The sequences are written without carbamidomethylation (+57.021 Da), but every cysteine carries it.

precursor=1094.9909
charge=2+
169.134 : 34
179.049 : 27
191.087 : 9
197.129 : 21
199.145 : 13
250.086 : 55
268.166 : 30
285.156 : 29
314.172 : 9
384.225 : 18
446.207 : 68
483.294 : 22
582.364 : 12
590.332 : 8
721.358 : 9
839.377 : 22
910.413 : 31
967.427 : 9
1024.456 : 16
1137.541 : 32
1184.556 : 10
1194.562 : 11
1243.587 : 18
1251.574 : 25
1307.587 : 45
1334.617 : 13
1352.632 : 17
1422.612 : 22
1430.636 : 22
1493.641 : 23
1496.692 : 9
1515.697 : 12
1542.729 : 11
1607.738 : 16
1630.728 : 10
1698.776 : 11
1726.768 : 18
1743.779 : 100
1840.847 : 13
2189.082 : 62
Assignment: AEIMDAAHAGGLGGTYGGNPVAC
Confidence in the match: near certain
PTMs: only the fixed ones
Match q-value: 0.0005
Neutral mass: 2187.967 Da
Order not fixed by the main ion series: A1-I3, M4-H8, G17-N19
Interpreted peaks: 1743.779 b19; 446.207 y4; 250.086 y2; 169.134 int PV-CO; 1137.541 b12; 910.413 b9; 268.166 int PVA; 285.156 int GGLG; 179.049 y1; 1251.574 b14; 839.377 b8; 197.129 int PV; 1726.768 b19-NH3; 1352.632 b15; 1024.456 b11; 1840.847 b20; 1334.617 b15-H2O; 1515.697 b16; 1194.562 b13; 967.427 b10; 314.172 b3

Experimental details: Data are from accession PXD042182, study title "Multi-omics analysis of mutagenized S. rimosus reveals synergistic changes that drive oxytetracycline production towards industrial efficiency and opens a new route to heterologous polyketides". Organism: Streptomyces rimosus subsp. rimosus. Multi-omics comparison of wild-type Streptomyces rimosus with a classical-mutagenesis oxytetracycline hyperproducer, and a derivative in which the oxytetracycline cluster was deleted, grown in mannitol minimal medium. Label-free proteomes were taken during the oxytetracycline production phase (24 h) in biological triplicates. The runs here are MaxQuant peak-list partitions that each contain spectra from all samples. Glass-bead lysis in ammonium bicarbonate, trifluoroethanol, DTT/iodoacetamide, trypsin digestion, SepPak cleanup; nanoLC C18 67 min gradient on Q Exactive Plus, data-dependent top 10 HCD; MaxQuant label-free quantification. The sample: material: cells. The enzyme used for digestion was trypsin. Fragment peaks have been charge-reduced to 1+ wherever their charge could be determined.